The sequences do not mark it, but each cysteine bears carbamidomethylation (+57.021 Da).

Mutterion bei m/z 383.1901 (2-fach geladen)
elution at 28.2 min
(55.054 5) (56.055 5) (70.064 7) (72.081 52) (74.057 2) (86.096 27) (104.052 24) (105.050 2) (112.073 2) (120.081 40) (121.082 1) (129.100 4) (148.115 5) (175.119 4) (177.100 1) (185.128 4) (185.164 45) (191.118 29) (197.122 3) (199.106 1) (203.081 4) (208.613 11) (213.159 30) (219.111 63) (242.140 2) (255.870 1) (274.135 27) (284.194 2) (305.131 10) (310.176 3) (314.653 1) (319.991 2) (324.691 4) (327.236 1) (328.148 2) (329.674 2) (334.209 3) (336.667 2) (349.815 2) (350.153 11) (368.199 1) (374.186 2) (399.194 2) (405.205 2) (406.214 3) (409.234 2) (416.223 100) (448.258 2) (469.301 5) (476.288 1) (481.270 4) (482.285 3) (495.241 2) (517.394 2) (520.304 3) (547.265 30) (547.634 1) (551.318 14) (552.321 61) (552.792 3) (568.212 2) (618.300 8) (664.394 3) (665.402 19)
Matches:
- FAMPSGR (medium, 80%)
- none of these (very low, 20%)
Observed mass: 764.366 Da
Peak annotations:
  70.064 Imm-P
  104.052 Imm-M
  120.081 Imm-F
  175.119 y1+
  191.118 a2+
  208.613 y4++
  219.111 b2+
  274.135 y5++
  350.153 b3+
  374.186 parent-H2O++
  399.194 y4-NH3+
  416.223 y4+
  547.265 y5+
  618.300 y6+

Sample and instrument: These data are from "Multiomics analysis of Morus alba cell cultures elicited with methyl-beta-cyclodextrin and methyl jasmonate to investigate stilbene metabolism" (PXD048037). The material is from Morus alba. The sample: material: suspension culture cells; extract: total protein, phenol extraction, tryptic digest. The sample was digested using trypsin. MS2 spectra: CID, acquired on 6550 iFunnel Q-TOF LC/MS.